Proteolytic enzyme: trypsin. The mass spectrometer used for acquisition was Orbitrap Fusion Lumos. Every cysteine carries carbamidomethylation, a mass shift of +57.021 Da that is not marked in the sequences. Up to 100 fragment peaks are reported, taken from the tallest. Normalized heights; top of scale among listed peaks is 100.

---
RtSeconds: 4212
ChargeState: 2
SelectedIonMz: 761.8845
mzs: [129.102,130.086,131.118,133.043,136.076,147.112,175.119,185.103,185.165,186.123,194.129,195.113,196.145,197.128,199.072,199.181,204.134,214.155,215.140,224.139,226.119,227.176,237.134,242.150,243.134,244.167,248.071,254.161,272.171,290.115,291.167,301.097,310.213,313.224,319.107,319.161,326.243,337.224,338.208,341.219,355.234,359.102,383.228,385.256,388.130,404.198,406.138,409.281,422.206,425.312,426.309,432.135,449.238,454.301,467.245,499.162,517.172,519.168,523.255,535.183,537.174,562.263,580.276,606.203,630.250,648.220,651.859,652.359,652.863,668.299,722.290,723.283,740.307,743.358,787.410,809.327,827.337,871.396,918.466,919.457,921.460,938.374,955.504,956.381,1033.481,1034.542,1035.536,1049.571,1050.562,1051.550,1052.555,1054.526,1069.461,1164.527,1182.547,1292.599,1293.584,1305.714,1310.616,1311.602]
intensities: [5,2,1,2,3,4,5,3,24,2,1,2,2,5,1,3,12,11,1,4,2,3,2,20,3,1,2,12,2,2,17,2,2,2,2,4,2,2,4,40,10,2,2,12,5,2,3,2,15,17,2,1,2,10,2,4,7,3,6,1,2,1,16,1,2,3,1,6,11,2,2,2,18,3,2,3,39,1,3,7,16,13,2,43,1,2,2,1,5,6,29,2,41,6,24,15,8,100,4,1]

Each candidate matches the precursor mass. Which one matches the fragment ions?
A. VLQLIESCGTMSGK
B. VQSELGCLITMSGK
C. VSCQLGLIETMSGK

Result: A, VLQLIESCGTMSGK. For the b and y ions, the match counts are 14 for A, 5 for B and 5 for C.

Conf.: 99%
Ions assigned: y1-H2O 129.102; y1-NH3 130.086; immonium C(cam) 133.043; y1 147.112; a2 185.165; y2-H2O 186.123; int. LI-CO 199.181; y2 204.134; int. LQ-CO 214.155; int. IE-CO 215.140; int. LI 227.176; int. LQ 242.150; int. IE 243.134; int. SC 248.071; int. GTM 290.115; y3 291.167; int. CGT-H2O 301.097; a3 313.224; int. CGT 319.107; b3 341.219; int. LQL 355.234; y4-H2O 404.198; int. SCGT 406.138; y4 422.206; a4 426.309; b4 454.301; y5 523.255; y6-H2O 562.263; y6 580.276; y7-H2O 722.290; y7-NH3 723.283; y7 740.307; y8-H2O 809.327; y8 827.337; y9-H2O 938.374; y9 956.381; y10 1069.461; y11 1182.547; y12-H2O 1292.599; y12-NH3 1293.584; y12 1310.616